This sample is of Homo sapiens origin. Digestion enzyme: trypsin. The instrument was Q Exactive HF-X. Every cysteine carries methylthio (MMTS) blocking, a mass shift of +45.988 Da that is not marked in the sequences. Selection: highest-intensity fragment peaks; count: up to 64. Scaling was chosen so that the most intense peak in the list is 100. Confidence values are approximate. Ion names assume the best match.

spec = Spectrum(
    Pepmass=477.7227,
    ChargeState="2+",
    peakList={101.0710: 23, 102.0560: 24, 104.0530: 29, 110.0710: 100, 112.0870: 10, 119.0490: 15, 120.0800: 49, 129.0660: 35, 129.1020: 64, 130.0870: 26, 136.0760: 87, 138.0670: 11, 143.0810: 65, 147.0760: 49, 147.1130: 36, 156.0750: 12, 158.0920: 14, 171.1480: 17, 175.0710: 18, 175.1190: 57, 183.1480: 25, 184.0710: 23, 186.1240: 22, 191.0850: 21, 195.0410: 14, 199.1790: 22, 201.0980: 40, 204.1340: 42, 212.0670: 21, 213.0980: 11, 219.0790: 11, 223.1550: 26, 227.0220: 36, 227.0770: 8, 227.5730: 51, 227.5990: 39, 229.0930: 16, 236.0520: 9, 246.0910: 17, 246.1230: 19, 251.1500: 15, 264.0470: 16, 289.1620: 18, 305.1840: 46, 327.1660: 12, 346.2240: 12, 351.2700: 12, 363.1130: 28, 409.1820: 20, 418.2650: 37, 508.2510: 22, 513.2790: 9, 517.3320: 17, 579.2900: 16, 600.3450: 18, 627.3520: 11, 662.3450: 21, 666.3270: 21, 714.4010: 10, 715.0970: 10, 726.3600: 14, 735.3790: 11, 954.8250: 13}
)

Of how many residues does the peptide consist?
Length: 9 residues.

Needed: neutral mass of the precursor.
The m/z less the proton mass (1.00728), all multiplied by 2, is 953.431 Da.

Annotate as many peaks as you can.
y1 at 147.1130, y2 at 204.1340, y3 at 305.1840, y4 at 418.2650, y5 at 517.3320, y6 at 666.3270, b2 at 175.0710, y1-H2O at 129.1020, y1-NH3 at 130.0870, y2-H2O at 186.1240, a2 at 147.0760

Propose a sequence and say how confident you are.
SSNCVLTGK (99%)

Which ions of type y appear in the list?
y1, y2, y3, y4, y5 and y6.

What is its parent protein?
DNA-directed RNA polymerase III subunit RPC2 (POLR3B, Q9NW08), residues 142 to 150.